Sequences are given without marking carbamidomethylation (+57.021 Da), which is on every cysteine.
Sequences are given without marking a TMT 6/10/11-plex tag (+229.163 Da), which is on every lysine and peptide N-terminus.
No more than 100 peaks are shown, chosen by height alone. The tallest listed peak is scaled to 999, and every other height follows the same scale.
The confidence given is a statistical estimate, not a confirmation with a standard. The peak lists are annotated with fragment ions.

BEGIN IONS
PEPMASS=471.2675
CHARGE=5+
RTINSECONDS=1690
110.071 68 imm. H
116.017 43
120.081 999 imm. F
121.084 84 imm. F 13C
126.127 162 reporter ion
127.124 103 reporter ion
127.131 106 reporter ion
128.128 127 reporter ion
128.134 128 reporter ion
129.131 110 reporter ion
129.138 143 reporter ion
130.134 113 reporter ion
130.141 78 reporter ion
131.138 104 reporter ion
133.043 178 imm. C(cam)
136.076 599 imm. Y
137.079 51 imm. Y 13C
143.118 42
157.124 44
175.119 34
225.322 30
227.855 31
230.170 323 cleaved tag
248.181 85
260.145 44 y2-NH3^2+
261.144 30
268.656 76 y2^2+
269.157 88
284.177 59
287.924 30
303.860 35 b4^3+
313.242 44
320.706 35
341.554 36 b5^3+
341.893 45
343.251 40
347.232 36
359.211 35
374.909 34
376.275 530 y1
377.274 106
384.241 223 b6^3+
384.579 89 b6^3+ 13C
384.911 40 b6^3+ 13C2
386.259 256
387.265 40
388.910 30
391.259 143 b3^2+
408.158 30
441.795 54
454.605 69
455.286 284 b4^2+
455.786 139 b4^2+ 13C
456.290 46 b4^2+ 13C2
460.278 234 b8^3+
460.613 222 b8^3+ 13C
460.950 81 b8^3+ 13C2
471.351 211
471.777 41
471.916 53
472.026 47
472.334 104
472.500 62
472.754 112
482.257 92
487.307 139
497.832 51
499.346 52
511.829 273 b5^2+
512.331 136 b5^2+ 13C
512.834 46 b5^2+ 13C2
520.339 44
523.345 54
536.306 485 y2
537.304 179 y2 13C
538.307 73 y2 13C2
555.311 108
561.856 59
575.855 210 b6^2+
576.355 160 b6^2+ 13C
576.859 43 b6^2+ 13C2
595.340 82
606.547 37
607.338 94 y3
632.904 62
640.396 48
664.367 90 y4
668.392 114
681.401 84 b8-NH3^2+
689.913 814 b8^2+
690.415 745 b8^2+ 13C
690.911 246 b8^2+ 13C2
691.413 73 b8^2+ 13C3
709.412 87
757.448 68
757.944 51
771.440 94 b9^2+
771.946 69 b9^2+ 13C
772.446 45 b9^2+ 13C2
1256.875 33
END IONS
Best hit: KGHQLQLDYFGACK, 0.99
Mods: only the fixed ones
Calculated mass: 2351.3029 Da
Error: -0.7 ppm
Intensity explained: 75%
Bond coverage: 10 of 13
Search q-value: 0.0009
Measured neutral mass: 2351.301 Da
Residues the ladder does not order: K1-H3, L7-D8

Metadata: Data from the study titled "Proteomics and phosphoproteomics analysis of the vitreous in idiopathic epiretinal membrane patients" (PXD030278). The specimen is from Homo sapiens. Conditions of this sample: material: vitreous humor. The enzyme used for digestion was trypsin. Peptides were fragmented with HCD and the spectra were recorded on Orbitrap Exploris 480.